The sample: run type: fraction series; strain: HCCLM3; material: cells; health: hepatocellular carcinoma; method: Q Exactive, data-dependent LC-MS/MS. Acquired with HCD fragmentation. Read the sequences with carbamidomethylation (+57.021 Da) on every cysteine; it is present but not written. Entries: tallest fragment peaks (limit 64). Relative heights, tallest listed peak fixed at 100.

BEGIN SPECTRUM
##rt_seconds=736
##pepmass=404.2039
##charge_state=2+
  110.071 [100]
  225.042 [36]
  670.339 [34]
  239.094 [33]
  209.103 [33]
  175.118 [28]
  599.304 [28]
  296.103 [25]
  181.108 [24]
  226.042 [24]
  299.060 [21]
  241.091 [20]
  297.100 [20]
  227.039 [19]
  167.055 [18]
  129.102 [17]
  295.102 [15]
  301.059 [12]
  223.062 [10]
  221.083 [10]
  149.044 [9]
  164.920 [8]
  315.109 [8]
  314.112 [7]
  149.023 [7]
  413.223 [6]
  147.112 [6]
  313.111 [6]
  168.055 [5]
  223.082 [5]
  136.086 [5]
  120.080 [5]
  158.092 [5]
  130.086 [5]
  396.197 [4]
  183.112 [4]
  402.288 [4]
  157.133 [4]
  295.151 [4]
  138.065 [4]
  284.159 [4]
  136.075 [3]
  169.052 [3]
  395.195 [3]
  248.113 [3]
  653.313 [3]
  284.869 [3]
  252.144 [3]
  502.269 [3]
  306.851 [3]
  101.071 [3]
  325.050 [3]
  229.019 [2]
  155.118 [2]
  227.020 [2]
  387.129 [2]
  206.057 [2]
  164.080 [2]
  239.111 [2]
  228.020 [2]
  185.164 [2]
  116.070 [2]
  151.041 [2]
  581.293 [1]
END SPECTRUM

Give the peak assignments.
175.118 (y(1)+) | 413.223 (y(3)+) | 599.304 (y(4)+) | 670.339 (y(5)+) | 209.103 (b(2)+) | 158.092 (y(1)-NH3+) | 295.151 (y(2)-NH3+) | 396.197 (y(3)-NH3+) | 581.293 (y(4)-H2O+) | 653.313 (y(5)-NH3+) | 181.108 (a(2)+) | 395.195 (p-H2O++) | 110.071 (immonium H)

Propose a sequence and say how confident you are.
HAWTHR, 0.95

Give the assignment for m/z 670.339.
The ion y(5)+ gives the peak at m/z 670.339; it corresponds to the last 5 residues (AWTHR), charge 1+.

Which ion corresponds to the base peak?
The peak at m/z 110.071 is the ion immonium H, which here means the immonium ion of histidine.

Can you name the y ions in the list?
y1, y3, y4 and y5.

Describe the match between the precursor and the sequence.
Theoretical m/z = 404.2041, thus error = -0.4 ppm.